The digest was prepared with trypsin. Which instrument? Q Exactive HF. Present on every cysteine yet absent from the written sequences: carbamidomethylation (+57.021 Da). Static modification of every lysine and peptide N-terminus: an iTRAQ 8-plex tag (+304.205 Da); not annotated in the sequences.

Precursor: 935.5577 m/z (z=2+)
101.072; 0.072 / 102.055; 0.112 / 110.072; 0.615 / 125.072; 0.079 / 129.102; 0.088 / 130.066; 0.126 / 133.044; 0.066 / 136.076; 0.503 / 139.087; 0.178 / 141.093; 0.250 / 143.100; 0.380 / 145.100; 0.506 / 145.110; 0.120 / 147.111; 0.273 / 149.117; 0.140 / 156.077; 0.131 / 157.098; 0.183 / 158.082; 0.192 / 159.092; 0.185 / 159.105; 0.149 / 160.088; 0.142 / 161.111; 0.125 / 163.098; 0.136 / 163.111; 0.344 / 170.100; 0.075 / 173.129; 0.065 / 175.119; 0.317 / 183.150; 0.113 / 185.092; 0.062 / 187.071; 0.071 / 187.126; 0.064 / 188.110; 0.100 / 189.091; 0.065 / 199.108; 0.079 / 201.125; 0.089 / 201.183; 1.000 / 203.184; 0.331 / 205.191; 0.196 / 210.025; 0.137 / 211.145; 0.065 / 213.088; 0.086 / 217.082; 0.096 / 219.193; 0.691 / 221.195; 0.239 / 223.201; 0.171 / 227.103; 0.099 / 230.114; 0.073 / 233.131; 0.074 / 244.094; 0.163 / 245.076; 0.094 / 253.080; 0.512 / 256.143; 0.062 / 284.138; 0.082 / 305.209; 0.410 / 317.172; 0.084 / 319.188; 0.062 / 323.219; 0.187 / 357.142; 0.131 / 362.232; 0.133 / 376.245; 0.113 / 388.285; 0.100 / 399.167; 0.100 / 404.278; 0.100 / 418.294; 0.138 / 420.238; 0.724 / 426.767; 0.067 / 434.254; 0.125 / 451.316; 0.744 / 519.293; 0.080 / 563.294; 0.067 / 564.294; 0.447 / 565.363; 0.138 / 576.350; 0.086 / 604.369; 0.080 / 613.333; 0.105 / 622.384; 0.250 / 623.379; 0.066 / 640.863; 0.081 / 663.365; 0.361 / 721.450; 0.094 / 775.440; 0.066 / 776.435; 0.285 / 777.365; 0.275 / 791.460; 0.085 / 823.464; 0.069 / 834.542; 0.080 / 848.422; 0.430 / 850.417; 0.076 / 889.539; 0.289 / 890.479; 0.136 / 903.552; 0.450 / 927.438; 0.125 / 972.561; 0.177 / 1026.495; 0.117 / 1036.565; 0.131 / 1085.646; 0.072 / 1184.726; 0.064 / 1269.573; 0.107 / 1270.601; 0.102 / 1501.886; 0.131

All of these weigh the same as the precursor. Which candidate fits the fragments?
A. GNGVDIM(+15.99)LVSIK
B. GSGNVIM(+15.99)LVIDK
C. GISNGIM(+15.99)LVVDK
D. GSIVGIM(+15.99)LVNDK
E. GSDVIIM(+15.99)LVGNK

E, that is, GSDVIIM(+15.99)LVGNK. Looking at matched b and y ions, we get 2 for A, 3 for B, 2 for C, 2 for D and 12 for E.

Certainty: 0.90
Assigned peaks: [(362.232, "b1"), (451.316, "y1"), (564.294, "b3"), (565.363, "y2"), (604.369, "y8²⁺"), (622.384, "y3"), (663.365, "b4"), (721.450, "y4"), (776.435, "b5"), (834.542, "y5"), (889.539, "b6"), (903.552, "p-CH4SO²⁺"), (972.561, "b7-CH4SO"), (1036.565, "b7"), (1085.646, "b8-CH4SO"), (1184.726, "b9-CH4SO")]